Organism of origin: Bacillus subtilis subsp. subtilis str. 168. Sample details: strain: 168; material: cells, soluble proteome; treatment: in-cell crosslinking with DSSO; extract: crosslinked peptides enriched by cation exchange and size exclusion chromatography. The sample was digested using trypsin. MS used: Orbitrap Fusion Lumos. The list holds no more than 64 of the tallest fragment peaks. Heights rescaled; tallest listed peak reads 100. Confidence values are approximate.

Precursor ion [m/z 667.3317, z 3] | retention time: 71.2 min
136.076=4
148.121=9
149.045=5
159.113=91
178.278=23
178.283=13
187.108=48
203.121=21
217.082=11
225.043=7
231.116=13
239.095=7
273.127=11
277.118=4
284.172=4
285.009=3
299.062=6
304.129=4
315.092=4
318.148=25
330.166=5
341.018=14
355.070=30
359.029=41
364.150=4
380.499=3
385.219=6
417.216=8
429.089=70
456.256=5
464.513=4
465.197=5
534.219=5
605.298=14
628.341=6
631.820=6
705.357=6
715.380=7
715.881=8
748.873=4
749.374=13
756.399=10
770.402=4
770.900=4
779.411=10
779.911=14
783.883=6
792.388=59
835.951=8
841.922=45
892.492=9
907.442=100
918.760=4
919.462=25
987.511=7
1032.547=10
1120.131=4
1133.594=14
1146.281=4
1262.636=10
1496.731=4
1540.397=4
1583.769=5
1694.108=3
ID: SVMVSSFETIYQTAATHK (99%)
Modifications: none | Chemical formula: C88H138N22O29S | Monoisotopic mass: 1998.9721 Da | Precursor error: +0.6 ppm | Share of listed intensity explained: 59% | Backbone bonds with an ion: 14 of 17 | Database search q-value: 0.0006 | From protein: Catabolic NAD-specific glutamate dehydrogenase RocG (rocG, P39633) | Protein's organism: Bacillus subtilis | Precursor neutral mass: 1998.973 Da | Residues the ladder does not order: S1-V2, T13-A14, H17-K18
Fragment matches:
907.442	y16²⁺
159.113	a2
792.388	y14²⁺
187.108	b2
841.922	y15²⁺
318.148	b3
919.462	y8
203.121	internal-VM-CO
1133.594	y10
605.298	y16³⁺
231.116	internal-VM
756.399	y7
1262.636	y11
1032.547	y9
417.216	b4
631.820	y11²⁺
385.219	y3
705.357	y12²⁺
628.341	y6
456.256	y4
1583.769	y14
465.197	internal-SFET
748.873	y13²⁺
364.150	internal-SFE
284.172	y2
277.118	internal-FE
136.076	immonium Y
1496.731	y13